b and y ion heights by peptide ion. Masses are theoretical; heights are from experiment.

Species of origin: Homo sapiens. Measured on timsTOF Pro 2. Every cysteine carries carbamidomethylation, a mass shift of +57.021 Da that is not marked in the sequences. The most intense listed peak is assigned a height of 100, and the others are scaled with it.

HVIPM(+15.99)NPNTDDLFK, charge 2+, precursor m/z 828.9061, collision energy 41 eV
237.135 59 b2
294.181 66 y2
350.219 100 b3
407.265 42 y3
522.292 70 y4
637.319 80 y5
708.350 28 b6
805.403 41 b7
852.410 30 y7
949.463 70 y8
1020.493 59 b9
1063.505 68 y9
1210.541 67 y10
1307.594 38 y11
1420.678 59 y12

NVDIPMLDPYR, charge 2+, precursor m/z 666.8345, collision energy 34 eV
214.119 79 b2
329.146 69 b3
435.235 48 y3
550.262 32 y4
663.346 35 y5
670.323 100 b6
794.387 47 y6
891.439 41 y7
1004.523 41 y8
1119.550 42 y9

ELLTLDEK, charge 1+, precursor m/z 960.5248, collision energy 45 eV
391.182 100 y3
504.266 78 y4
570.350 66 b5
605.314 89 y5
685.377 66 b6
718.398 87 y6
814.419 57 b7

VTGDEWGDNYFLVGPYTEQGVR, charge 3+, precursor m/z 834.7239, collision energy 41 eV
459.267 100 y4
588.310 27 y5
689.358 40 y6
860.342 82 b8
879.428 69 y15^2
949.474 80 y8
1006.495 77 y9
1284.517 27 b11

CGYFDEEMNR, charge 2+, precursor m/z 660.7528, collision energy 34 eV
381.123 34 b3
420.202 32 y3
528.191 16 b4
549.245 45 y4
643.218 15 b5
678.288 66 y5
772.261 22 b6
793.315 100 y6
901.303 23 b7
940.383 31 y7
1103.446 23 y8
1146.387 20 b9
1160.468 3 y9